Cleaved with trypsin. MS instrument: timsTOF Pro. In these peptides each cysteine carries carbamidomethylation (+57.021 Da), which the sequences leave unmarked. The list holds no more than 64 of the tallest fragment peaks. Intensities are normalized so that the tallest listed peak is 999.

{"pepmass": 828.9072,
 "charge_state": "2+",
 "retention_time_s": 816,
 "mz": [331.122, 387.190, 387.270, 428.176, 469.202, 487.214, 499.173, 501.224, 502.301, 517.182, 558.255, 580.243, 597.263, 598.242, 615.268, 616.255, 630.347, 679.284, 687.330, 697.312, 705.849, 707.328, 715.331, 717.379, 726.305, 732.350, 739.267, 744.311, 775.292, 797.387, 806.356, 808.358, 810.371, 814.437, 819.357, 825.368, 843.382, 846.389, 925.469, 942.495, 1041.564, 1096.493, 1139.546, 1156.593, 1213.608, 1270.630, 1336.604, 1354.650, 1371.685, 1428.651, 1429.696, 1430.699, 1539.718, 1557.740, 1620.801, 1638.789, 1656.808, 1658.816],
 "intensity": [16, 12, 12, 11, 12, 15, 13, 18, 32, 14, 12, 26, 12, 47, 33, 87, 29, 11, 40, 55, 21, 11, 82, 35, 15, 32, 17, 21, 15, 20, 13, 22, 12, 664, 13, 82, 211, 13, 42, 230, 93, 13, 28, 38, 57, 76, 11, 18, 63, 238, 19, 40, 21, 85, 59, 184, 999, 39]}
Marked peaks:
mz,ion
1656.808,precursor
814.437,y7
942.495,y8
843.382,b9
1041.564,y9
616.255,b7
1557.740,y15
825.368,b9-18
715.331,b8
1270.630,y12
1371.685,y13
1213.608,y11
697.312,b8-18
598.242,b7-18
925.469,y8-17
687.330,a8
1156.593,y10
717.379,y6
502.301,y4
630.347,y5
705.849,y14-18^2+
1539.718,y15-18
501.224,b6
1354.650,y13-17
331.122,int SQD
387.270,y3
387.190,b4
428.176,int PSQD
Candidate: VEGTGGDVQPSQDLVR (confident)
Modified residues: none | Calculated mass: 1655.8115 Da | Mass error: -7.0 ppm | Bond coverage: 12 of 15 | Observed mass: 1655.800 Da | Order not fixed by the main ion series: E2-G3, L14-R16